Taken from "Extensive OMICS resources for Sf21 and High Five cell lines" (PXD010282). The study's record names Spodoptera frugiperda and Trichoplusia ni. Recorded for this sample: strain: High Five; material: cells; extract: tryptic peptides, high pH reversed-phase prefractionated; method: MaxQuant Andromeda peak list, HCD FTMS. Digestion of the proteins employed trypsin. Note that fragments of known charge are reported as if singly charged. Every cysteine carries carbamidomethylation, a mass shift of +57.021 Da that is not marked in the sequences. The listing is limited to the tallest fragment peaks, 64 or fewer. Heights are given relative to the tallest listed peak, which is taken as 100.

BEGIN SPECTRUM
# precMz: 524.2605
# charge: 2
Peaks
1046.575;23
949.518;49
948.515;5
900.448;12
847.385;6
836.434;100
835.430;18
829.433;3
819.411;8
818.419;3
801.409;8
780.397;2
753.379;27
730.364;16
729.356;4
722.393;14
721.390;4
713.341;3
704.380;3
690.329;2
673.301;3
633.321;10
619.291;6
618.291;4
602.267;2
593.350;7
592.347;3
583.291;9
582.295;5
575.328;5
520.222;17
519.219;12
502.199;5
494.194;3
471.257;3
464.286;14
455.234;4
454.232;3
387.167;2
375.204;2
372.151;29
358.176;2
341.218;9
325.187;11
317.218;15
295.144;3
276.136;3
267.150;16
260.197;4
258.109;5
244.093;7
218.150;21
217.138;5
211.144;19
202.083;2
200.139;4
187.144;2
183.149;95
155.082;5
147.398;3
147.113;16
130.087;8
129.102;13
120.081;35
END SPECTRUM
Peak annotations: 120.081 -> F immonium, 129.102 -> y1-H2O, 130.087 -> y1-NH3, 147.113 -> y1, 260.197 -> y2, 267.150 -> a2, 295.144 -> b2, 753.379 -> y6, 900.448 -> y7
Rank 1: FFSNYELK (90%)
Mods: none
Theoretical neutral mass: 1046.5073 Da
Error: -0.8 ppm
Backbone bonds with an ion: 4 of 7
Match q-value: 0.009
Source protein: Zinc finger protein 583-like isoform X3 (LOC113505461, A0A7E5WT45)
Protein positions: 537-544
Organism: Trichoplusia ni